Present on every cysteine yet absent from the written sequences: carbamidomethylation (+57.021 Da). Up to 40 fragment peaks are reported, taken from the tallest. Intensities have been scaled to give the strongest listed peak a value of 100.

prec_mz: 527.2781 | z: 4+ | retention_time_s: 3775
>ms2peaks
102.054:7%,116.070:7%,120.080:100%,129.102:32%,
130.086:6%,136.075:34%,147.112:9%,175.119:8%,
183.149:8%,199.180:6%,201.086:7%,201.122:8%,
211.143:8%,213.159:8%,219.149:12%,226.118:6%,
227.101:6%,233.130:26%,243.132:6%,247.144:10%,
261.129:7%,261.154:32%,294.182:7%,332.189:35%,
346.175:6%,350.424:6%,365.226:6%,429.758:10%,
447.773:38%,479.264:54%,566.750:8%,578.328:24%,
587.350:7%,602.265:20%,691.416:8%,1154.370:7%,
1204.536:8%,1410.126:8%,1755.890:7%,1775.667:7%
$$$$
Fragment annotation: immonium E 102.054, immonium F 120.080, y1-H2O 129.102, y1-NH3 130.086, y1 147.112, int VL 213.159, int VF-CO 219.149, a2 233.130, int EL 243.132, int VF 247.144, b2 261.129, y2 261.154, y3 332.189, y4 479.264, b9^2+ 566.750, y5 578.328, b10^2+ 602.265, y6 691.416
Assignment: M[Oxidation]LNEDELRDAVLLVFANK, 99%
Modified residues: oxidation on M1
Chemical formula: C92H152N24O30S
Theoretical neutral mass: 2105.0827 Da
Error: +0.3 ppm
Intensity explained: 65%
Backbone bonds with an ion: 9 of 17
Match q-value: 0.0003
Neutral mass: 2105.083 Da

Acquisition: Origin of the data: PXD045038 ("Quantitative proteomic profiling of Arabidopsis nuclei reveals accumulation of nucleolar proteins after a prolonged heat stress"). The sample material stems from Arabidopsis thaliana. The study asks how heat stress changes the nuclear proteome of Arabidopsis seedlings. Nuclei were isolated from 15-day-old Col-0 seedlings at 22 °C, after 37 °C for 4 h or 24 h, and after 24 h recovery at 22 °C, with three biological replicates each, and analysed by label-free quantification. Recorded for this sample: strain: Col-0; material: seedling nuclei; time: 15-day-old seedlings; medium: MS medium with 1% sucrose; extract: nuclear protein extract. Proteolytic enzyme: trypsin. Source instrument: Q Exactive Plus.